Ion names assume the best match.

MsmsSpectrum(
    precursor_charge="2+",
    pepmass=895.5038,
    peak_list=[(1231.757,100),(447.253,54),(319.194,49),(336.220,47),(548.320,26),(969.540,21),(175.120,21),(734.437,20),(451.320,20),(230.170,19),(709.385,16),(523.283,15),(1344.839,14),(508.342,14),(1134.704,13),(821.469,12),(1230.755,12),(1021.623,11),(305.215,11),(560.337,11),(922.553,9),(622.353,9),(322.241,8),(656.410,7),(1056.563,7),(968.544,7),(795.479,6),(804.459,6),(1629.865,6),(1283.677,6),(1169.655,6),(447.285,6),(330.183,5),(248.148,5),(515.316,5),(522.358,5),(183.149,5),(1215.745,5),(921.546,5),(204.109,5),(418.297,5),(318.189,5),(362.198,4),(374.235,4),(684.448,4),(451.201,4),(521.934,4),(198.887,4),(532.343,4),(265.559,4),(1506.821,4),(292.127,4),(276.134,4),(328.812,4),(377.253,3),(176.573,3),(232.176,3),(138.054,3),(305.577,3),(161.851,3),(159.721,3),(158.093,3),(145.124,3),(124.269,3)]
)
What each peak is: 969.540 -> b5+, 734.437 -> y4+, 451.320 -> y1+, 709.385 -> b3+, 523.283 -> b1+, 508.342 -> y2+, 821.469 -> y5+, 305.215 -> intact tag, 622.353 -> b2+, 1056.563 -> b6+, 968.544 -> y6+, 804.459 -> b4-H2O+
Best candidate: (+304.21)-W(+31.99)VSIFSPEGK(+304.21)
Assignment confidence: good
Chemical formula: C71[13C]14H130N14[15N]4O23
Explained intensity: 22%
Bond coverage: 8 of 9
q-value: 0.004
From protein: Tripartite motif-containing protein 3 (Trim3, Q9R1R2)
Position in protein: 556-565
Protein's organism: Mus musculus
Order not fixed by the main ion series: P7-E8

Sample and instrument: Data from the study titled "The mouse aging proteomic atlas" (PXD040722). The sample originates from Mus musculus. Sample details: strain: C57BL/6J; genotype: wild type; mixed in run: ages 6, 15, 24 and 30 months. Protein digestion was performed with trypsin. What were the spectra measured on? Orbitrap Fusion Lumos.